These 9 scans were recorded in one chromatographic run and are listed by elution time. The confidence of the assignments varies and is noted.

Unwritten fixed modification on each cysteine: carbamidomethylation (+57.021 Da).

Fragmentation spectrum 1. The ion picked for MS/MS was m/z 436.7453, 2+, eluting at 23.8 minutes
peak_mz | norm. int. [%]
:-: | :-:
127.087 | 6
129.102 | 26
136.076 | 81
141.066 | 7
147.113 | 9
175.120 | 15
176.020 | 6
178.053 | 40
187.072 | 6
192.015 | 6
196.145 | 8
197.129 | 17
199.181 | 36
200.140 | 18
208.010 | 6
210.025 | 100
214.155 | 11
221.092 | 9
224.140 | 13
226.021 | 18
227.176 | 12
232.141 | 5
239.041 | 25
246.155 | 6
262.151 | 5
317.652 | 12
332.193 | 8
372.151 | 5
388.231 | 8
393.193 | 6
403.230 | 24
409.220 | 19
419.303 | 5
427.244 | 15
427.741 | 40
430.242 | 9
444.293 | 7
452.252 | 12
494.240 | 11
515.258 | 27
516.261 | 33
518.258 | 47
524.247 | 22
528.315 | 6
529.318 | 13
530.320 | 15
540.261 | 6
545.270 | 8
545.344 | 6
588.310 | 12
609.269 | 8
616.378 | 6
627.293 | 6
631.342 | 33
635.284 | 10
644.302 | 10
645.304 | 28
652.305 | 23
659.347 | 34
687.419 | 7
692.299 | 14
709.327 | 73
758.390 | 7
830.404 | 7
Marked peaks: 147.113 [y1 +K]; 332.193 [y3 +GQ]; 403.230 [y4 +A]; 518.258 [y5 +D]; 631.342 [y6 +I]; 129.102 [y1-18]; 224.140 [b2-18]; 452.252 [b4-18]; 214.155 [a2]; 427.741 [prec-18(2+)]
Sequence: QLIDAGQK [high, 90%]
Calculated mass: 871.4763 Da | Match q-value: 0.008
Further peaks fit a co-eluting peptide: YGQDFSR [z=2] - 175.120 [y1]; 221.092 [b2]; 262.151 [y2]; 409.220 [y3]; 524.247 [y4]; 652.305 [y5]; 709.327 [y6]

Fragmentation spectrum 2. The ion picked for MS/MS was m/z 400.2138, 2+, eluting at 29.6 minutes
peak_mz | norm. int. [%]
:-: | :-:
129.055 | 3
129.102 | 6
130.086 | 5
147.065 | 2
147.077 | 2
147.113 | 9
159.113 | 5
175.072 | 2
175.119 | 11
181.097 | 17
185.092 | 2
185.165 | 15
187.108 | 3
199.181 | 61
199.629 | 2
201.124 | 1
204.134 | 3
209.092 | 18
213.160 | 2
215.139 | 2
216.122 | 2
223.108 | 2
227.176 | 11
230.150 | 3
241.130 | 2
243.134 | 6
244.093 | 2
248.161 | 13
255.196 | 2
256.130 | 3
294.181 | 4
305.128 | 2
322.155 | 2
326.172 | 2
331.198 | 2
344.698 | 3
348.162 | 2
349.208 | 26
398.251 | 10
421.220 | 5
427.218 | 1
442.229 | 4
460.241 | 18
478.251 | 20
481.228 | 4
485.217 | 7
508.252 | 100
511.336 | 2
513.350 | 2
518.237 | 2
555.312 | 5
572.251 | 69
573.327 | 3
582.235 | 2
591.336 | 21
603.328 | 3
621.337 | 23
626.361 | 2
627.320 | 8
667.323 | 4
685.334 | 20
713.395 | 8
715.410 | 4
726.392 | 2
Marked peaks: 147.113 [y1 +K]; 248.161 [y2 +T]; 349.208 [y3 +T]; 478.251 [y4 +E]; 591.336 [y5 +L]; 344.698 [y6(2+) +P]; 209.092 [b2 +[Gln->pyro-Glu]-QP]; 129.102 [y1-18]; 130.086 [y1-17]; 230.150 [y2-18]; 331.198 [y3-18]; 460.241 [y4-18]; 573.327 [y5-18]; 181.097 [a2]; 294.181 [a3]
Sequence: [Gln->pyro-Glu]-QPLETTK [very high, 99%]
Calculated mass: 798.4123 Da | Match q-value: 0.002

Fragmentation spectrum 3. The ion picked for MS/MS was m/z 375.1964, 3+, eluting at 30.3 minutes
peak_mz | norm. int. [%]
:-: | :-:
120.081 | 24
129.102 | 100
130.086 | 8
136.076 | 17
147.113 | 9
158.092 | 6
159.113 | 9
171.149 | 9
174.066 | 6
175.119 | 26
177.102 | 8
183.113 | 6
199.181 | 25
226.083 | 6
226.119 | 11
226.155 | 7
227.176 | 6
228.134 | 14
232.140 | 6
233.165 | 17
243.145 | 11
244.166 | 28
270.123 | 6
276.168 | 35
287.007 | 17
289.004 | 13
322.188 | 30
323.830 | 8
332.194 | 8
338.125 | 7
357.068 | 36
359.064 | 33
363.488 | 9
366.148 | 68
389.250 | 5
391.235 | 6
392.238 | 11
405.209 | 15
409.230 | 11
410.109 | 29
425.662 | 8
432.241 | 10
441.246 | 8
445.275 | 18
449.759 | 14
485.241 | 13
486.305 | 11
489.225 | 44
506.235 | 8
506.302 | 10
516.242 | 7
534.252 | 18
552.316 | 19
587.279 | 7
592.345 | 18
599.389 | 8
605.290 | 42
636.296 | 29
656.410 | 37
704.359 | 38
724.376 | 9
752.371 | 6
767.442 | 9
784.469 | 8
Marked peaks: 175.119 [y1 +R]; 276.168 [y2 +T]; 405.209 [y3 +E]; 534.252 [y4 +E]; 605.290 [y5 +A]; 704.359 [y6 +V]; 158.092 [y1-17]; 516.242 [y4-18]; 587.279 [y5-18]; 120.081 [imm F]
Sequence: SGFKVAEETR [very high, 99%]
Calculated mass: 1122.5669 Da | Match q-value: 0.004
Further peaks fit a co-eluting peptide: ILNQGLNKPK [z=3] - 147.113 [y1]; 227.176 [b2]; 244.166 [y2]; 486.305 [y4]; 599.389 [y5]; 656.410 [y6]; 784.469 [y7]

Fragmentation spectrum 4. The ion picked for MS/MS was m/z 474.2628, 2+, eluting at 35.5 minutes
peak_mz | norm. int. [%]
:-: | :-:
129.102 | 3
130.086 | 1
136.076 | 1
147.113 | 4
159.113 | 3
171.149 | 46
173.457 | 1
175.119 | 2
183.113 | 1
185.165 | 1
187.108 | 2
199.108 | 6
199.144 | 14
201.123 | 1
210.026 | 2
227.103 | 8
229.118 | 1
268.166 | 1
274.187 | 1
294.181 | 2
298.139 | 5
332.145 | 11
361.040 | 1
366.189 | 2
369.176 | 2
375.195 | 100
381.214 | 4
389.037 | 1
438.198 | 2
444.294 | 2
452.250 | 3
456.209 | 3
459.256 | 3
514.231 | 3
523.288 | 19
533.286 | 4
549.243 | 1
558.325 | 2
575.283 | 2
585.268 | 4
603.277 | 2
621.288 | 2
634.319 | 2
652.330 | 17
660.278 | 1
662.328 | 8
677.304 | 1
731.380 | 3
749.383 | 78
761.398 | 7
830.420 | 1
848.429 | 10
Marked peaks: 147.113 [y1 +K]; 294.181 [y2 +F]; 381.214 [y3 +S]; 452.250 [y4 +A]; 523.288 [y5 +A]; 652.330 [y6 +E]; 749.383 [y7 +P]; 375.195 [y7(2+)]; 199.144 [b2 +VV]; 129.102 [y1-18]; 130.086 [y1-17]; 634.319 [y6-18]; 731.380 [y7-18]; 366.189 [y7-18(2+)]; 171.149 [a2]; 199.108 [internal PE-28]; 227.103 [internal PE]; 298.139 [internal PEA]; 369.176 [internal PEAA]; 456.209 [internal PEAAS]; 603.277 [internal PEAASF]
Sequence: VVPEAASFK [very high, 99%]
Calculated mass: 946.5124 Da | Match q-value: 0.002

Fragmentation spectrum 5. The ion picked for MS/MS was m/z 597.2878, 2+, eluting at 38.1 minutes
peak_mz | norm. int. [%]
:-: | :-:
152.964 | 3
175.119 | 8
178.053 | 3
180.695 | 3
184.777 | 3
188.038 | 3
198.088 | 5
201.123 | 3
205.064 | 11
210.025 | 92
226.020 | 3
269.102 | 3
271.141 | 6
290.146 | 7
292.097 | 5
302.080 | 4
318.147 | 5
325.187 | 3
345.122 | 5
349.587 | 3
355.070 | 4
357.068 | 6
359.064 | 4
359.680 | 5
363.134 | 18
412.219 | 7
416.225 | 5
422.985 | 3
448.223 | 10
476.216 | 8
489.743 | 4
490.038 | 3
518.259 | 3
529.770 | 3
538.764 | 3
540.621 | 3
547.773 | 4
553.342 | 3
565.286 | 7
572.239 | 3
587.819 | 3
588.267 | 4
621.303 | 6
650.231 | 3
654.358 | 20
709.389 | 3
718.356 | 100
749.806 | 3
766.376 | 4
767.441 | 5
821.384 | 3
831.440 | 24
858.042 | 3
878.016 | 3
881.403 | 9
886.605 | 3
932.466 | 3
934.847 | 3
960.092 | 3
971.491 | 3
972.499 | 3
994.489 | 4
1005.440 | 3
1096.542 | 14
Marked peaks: 175.119 [y1 +R]; 290.146 [y2 +D]; 621.303 [y5 +AM[Oxidation]L]; 718.356 [y6 +P]; 359.680 [y6(2+)]; 831.440 [y7 +L]; 416.225 [y7(2+)]; 489.743 [y8(2+) +M[Oxidation]]; 363.134 [b4]; 476.216 [b5 +L]; 654.358 [y6-64]; 767.441 [y7-64]; 198.088 [b3-18]; 345.122 [b4-18]; 412.219 [b5-64]; 448.223 [a5]; 565.286 [prec-64(2+)]; 292.097 [internal SGM[Oxidation]]; 318.147 [internal GM[Oxidation]L]
Sequence: ASGM[Oxidation]LPAM[Oxidation]LDR [high, 95%]
Calculated mass: 1192.5580 Da | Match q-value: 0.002

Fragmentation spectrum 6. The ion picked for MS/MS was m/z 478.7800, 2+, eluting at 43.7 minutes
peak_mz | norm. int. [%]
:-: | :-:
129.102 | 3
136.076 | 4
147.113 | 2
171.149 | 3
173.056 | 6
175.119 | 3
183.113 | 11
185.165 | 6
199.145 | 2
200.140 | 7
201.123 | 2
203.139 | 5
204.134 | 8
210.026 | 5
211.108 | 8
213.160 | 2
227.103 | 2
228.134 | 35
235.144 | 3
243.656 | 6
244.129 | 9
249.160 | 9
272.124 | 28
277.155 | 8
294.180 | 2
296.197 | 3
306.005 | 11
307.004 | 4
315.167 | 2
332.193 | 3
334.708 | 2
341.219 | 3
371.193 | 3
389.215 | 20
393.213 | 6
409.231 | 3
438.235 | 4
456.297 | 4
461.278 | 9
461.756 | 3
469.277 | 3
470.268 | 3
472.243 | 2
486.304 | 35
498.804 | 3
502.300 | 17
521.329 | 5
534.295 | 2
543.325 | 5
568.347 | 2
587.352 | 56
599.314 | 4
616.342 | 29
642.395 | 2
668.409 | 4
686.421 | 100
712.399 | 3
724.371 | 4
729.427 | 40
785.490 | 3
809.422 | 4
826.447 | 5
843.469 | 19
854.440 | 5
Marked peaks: 147.113 [y1 +K]; 204.134 [y2 +G]; 332.193 [y3 +Q]; 389.215 [y4 +G]; 502.300 [y5 +L]; 616.342 [y6 +N]; 729.427 [y7 +L]; 843.469 [y8 +N]; 228.134 [b2 +LN]; 341.219 [b3 +L]; 568.347 [b5 +NL]; 129.102 [y1-18]; 315.167 [y3-17]; 599.314 [y6-17]; 712.399 [y7-17]; 826.447 [y8-17]; 211.108 [b2-17]; 438.235 [b4-17]; 200.140 [a2]; 470.268 [prec-17(2+)]
Sequence: LNLNLGQGK [very high, 99%]
Calculated mass: 955.5451 Da | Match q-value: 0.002

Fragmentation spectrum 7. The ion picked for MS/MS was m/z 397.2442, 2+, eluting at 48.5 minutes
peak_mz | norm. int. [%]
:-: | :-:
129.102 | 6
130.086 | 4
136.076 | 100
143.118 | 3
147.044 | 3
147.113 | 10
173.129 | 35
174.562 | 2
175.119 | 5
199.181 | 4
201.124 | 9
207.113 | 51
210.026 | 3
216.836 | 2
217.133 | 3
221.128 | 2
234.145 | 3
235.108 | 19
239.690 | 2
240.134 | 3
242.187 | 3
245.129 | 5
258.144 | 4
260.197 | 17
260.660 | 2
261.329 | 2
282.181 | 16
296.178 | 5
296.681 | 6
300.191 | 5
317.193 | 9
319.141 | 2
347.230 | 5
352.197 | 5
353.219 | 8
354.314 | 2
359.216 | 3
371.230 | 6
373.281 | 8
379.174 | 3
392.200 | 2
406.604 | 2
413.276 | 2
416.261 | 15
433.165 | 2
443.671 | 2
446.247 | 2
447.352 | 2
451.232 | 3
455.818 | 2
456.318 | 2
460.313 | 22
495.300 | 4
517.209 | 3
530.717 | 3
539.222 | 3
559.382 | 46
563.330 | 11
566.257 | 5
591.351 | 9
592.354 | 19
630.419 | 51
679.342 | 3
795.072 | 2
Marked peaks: 147.113 [y1 +K]; 260.197 [y2 +L]; 373.281 [y3 +L]; 460.313 [y4 +S]; 559.382 [y5 +V]; 630.419 [y6 +A]; 235.108 [b2 +YA]; 129.102 [y1-18]; 130.086 [y1-17]; 242.187 [y2-18]; 207.113 [a2]; 173.129 [internal SL-28]; 201.124 [internal SL]; 240.134 [internal AVS-18]; 258.144 [internal AVS]; 282.181 [internal VSL-18]; 300.191 [internal VSL]; 371.230 [internal AVSL]; 413.276 [internal VSLL]; 136.076 [imm Y]
Sequence: YAVSLLK [very high, 98%]
Calculated mass: 792.4745 Da | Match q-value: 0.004

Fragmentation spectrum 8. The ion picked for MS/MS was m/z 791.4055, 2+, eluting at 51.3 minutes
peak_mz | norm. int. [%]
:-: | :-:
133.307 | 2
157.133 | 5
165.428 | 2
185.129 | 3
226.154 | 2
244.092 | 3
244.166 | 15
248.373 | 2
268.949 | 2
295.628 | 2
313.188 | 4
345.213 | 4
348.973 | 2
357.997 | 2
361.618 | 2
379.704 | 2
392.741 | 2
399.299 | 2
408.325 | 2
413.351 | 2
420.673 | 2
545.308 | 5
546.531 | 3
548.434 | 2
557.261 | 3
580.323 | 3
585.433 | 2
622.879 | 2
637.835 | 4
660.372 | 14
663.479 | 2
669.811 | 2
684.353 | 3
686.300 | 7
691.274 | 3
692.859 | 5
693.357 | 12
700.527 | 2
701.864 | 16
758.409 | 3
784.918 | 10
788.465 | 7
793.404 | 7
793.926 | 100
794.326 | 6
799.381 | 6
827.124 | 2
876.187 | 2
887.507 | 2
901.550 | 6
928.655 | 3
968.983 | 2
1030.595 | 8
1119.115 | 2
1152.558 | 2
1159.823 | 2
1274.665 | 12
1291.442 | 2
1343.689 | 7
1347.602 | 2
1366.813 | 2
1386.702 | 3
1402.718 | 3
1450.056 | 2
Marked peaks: nothing assigned
Sequence: no reliable match

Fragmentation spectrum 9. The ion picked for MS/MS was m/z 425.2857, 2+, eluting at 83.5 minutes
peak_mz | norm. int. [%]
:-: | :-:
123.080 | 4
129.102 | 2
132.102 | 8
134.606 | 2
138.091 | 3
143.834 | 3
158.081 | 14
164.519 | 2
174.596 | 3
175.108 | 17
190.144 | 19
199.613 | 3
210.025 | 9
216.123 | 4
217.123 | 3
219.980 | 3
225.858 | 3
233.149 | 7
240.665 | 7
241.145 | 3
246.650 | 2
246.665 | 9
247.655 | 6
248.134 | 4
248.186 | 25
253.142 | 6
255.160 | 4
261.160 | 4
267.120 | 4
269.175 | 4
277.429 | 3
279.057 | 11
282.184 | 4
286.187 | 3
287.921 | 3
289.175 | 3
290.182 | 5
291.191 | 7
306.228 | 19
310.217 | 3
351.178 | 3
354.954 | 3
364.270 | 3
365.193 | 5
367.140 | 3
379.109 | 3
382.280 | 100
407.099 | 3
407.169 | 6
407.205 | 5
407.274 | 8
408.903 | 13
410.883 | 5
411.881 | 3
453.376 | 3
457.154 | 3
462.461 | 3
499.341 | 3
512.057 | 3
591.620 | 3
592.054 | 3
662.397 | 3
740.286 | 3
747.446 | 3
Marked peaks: nothing assigned
Sequence: none found

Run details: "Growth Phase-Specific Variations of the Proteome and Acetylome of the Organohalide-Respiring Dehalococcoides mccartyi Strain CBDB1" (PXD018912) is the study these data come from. The sample was prepared from Dehalococcoides mccartyi CBDB1. Urea lysis with freeze/thaw and sonication, DTT/IAA, trypsin digestion, C18 desalting; acetyl-lysine peptides enriched with PTMScan antibody beads; nanoLC C18 100 min gradient, Orbitrap Fusion or Q Exactive HF, HCD data-dependent acquisition. The sample: strain: CBDB1; material: cells; medium: carbonate-buffered synthetic medium with acetate, hydrogen and 1,2,3-trichlorobenzene. Enzymatic digestion was performed using trypsin.